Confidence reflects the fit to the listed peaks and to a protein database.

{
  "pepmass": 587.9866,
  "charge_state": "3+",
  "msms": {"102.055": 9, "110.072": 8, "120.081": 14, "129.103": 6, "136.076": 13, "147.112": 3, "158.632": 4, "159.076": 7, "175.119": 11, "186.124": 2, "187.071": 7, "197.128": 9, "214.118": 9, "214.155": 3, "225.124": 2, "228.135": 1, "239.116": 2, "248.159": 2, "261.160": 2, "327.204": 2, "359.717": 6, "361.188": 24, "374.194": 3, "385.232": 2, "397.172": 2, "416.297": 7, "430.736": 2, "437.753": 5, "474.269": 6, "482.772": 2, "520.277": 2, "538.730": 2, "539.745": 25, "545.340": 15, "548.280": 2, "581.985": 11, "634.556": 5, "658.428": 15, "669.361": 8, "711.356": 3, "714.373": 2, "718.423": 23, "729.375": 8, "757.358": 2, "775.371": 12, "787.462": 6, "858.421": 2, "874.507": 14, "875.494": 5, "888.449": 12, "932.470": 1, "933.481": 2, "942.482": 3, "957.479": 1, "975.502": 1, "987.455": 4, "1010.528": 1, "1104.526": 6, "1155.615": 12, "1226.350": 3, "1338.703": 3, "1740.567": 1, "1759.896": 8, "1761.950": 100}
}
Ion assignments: [(102.055, "a1"), (120.081, "immonium F"), (175.119, "y1"), (385.232, "y6-H2O(2+)"), (416.297, "y3"), (437.753, "y7(2+)"), (545.340, "y4"), (581.985, "precursor-H2O(3+)"), (658.428, "y5"), (757.358, "b6-H2O"), (775.371, "b6"), (787.462, "y6"), (874.507, "y7"), (888.449, "b7"), (957.479, "b8-H2O"), (975.502, "b8"), (1104.526, "b9"), (1761.950, "precursor")]
Peptide call: ENIRDFLSELELKR
ID confidence: 0.99
Close rivals: n/a
Mods: none | Molecular formula: C77H128N22O25 | Monoisotopic mass: 1760.9421 Da | Precursor mass error: -2.3 ppm | Bond coverage: 7 of 13 | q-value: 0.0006 | Protein's organism: Homo sapiens | Observed mass: 1760.938 Da

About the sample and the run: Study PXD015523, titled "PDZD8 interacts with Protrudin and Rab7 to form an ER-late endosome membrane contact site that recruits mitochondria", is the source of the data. Biological source: Homo sapiens. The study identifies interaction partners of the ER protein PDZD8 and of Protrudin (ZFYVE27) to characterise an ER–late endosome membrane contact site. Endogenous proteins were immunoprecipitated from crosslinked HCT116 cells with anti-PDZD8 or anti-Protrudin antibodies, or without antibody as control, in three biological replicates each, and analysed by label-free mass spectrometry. Recorded for this sample: strain: HCT116; material: cells; treatment: DSP crosslinking; extract: immunoprecipitation, on-bead tryptic digest. Protein digestion was performed with trypsin. Measured on Q Exactive Plus. These are deconvoluted peaks, so an ion of higher charge, the precursor included, can appear at its 1+ m/z.